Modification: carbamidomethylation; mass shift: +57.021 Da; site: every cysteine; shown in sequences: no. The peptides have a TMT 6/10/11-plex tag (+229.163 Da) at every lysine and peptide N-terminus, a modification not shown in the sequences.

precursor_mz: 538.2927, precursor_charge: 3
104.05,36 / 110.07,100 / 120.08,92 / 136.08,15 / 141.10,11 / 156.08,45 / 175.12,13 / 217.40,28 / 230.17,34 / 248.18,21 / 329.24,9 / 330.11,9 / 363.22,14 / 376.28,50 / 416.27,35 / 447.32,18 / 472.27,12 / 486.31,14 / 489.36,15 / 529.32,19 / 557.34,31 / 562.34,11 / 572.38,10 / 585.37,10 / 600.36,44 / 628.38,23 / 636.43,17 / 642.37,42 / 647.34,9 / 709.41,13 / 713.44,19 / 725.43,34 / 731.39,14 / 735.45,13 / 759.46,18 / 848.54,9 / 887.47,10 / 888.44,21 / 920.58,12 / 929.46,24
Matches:
1. SVPEMDPAATIPR (0.99)
Modified residues: only the fixed ones | Measured neutral mass: 1611.856 Da
Explained peaks:
104.05,36 (M immonium) / 110.07,100 (n/a) / 120.08,92 (n/a) / 136.08,15 (n/a) / 141.10,11 (n/a) / 156.08,45 (n/a) / 175.12,13 (y1+) / 217.40,28 (n/a) / 230.17,34 (whole tag) / 248.18,21 (n/a) / 329.24,9 (n/a) / 330.11,9 (n/a) / 363.22,14 (y7++) / 376.28,50 (n/a) / 416.27,35 (b2+) / 447.32,18 (n/a) / 472.27,12 (n/a) / 486.31,14 (y4+) / 489.36,15 (n/a) / 529.32,19 (n/a) / 557.34,31 (y5+) / 562.34,11 (n/a) / 572.38,10 (n/a) / 585.37,10 (n/a) / 600.36,44 (n/a) / 628.38,23 (y6+) / 636.43,17 (n/a) / 642.37,42 (b4+) / 647.34,9 (n/a) / 709.41,13 (n/a) / 713.44,19 (n/a) / 725.43,34 (y7+) / 731.39,14 (n/a) / 735.45,13 (n/a) / 759.46,18 (n/a) / 848.54,9 (n/a) / 887.47,10 (n/a) / 888.44,21 (b6+) / 920.58,12 (n/a) / 929.46,24 (n/a)

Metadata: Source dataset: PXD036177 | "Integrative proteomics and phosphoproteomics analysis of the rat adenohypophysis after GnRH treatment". Species sampled: Rattus norvegicus. Sample conditions: material: adenohypophysis; multiplexed conditions: negative control and GnRH (gonadorelin) treated. Proteins were cut into peptides with trypsin. Run on Q Exactive HF, fragmented with HCD.